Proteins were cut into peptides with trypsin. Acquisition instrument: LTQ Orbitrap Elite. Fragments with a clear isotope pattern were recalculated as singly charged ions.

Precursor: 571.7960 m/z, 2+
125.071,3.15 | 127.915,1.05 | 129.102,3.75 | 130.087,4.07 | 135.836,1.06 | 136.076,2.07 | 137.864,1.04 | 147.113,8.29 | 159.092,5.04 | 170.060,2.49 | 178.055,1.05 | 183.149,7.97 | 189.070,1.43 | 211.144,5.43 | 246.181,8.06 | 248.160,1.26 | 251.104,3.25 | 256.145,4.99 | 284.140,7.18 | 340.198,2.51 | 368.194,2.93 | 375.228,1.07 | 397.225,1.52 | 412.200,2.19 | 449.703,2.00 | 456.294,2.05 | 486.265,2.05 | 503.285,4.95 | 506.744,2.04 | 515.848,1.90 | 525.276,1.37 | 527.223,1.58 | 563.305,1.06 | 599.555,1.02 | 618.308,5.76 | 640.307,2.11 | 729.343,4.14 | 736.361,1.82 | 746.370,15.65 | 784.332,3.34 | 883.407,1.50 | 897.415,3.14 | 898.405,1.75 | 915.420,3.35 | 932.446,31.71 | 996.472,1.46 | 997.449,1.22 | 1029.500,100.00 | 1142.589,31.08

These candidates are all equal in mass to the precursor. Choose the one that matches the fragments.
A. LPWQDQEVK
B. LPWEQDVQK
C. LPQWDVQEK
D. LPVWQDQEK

Best fit: A

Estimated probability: 99%
Assigned peaks: y1 (147.113) | y2 (246.181) | y3 (375.228) | y4 (503.285) | y5 (618.308) | y6 (746.370) | y7 (932.446) | y8 (1029.500) | b2 (211.144) | b3 (397.225) | b4 (525.276) | b5 (640.307) | b7 (897.415) | b8 (996.472) | y1-H2O (129.102) | y1-NH3 (130.087) | y4-NH3 (486.265) | y6-NH3 (729.343) | y7-NH3 (915.420) | y8-NH3²⁺ (506.744) | a2 (183.149) | precursor (1142.589) | int(PW-CO) (256.145) | int(PW) (284.140) | int(PWQ) (412.200) | int(PWQD) (527.223) | imm. W (159.092)